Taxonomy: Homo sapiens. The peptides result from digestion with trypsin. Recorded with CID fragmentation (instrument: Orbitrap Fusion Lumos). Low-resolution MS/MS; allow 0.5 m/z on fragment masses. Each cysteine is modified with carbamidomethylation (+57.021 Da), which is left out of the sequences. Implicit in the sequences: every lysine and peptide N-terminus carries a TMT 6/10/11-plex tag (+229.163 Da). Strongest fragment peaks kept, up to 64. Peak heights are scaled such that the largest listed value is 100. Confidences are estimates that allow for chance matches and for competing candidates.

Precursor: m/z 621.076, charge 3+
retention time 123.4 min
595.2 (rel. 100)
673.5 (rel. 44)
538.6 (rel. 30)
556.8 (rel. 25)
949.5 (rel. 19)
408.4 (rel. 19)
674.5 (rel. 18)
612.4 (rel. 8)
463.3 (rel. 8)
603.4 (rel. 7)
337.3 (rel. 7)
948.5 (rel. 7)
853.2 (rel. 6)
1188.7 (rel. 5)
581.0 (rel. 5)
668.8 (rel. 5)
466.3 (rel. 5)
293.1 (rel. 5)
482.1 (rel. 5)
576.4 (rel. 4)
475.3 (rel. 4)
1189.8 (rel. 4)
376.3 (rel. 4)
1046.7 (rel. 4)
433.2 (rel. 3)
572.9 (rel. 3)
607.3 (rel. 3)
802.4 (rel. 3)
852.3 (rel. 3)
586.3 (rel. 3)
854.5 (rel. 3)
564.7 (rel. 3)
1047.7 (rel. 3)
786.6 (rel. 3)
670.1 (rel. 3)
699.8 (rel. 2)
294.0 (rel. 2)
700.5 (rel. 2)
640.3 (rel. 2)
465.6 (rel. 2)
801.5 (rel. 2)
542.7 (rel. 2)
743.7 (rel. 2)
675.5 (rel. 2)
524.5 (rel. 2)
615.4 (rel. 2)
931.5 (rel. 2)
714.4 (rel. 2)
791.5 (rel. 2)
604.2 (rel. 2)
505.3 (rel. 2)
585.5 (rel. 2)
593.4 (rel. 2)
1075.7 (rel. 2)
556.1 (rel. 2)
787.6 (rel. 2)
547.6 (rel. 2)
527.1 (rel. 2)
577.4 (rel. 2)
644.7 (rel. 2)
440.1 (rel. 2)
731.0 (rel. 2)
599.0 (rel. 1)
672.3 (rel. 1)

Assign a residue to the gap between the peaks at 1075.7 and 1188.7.
A difference of 113.0 is observed; it matches leucine or isoleucine (L/I), residue mass 113.1.

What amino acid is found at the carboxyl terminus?
Lysine [K].

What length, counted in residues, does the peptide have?
The peptide is 10 residues long.

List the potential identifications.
{"KLDFLIPLSK": 0.99}

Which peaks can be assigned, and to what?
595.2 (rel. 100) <b6 2+>
673.5 (rel. 44) <y4>
538.6 (rel. 30) <b5 2+>
556.8 (rel. 25) <none>
949.5 (rel. 19) <none>
408.4 (rel. 19) <b3 2+>
674.5 (rel. 18) <y4 iso1>
612.4 (rel. 8) <none>
463.3 (rel. 8) <y2>
603.4 (rel. 7) <none>
337.3 (rel. 7) <y4 2+>
948.5 (rel. 7) <none>
853.2 (rel. 6) <none>
1188.7 (rel. 5) <b6>
581.0 (rel. 5) <none>
668.8 (rel. 5) <none>
466.3 (rel. 5) <none>
293.1 (rel. 5) <none>
482.1 (rel. 5) <none>
576.4 (rel. 4) <y3>
475.3 (rel. 4) <none>
1189.8 (rel. 4) <b6 iso1>
376.3 (rel. 4) <y1>
1046.7 (rel. 4) <y7>
433.2 (rel. 3) <none>
572.9 (rel. 3) <none>
607.3 (rel. 3) <none>
802.4 (rel. 3) <none>
852.3 (rel. 3) <none>
586.3 (rel. 3) <none>
854.5 (rel. 3) <none>
564.7 (rel. 3) <none>
1047.7 (rel. 3) <y7 iso1>
786.6 (rel. 3) <y5>
670.1 (rel. 3) <none>
699.8 (rel. 2) <none>
294.0 (rel. 2) <none>
700.5 (rel. 2) <none>
640.3 (rel. 2) <none>
465.6 (rel. 2) <none>
801.5 (rel. 2) <none>
542.7 (rel. 2) <none>
743.7 (rel. 2) <b9 2+>
675.5 (rel. 2) <none>
524.5 (rel. 2) <none>
615.4 (rel. 2) <none>
931.5 (rel. 2) <none>
714.4 (rel. 2) <none>
791.5 (rel. 2) <none>
604.2 (rel. 2) <none>
505.3 (rel. 2) <none>
585.5 (rel. 2) <none>
593.4 (rel. 2) <none>
1075.7 (rel. 2) <b5>
556.1 (rel. 2) <none>
787.6 (rel. 2) <none>
547.6 (rel. 2) <none>
527.1 (rel. 2) <none>
577.4 (rel. 2) <y3 iso1>
644.7 (rel. 2) <none>
440.1 (rel. 2) <none>
731.0 (rel. 2) <none>
599.0 (rel. 1) <none>
672.3 (rel. 1) <none>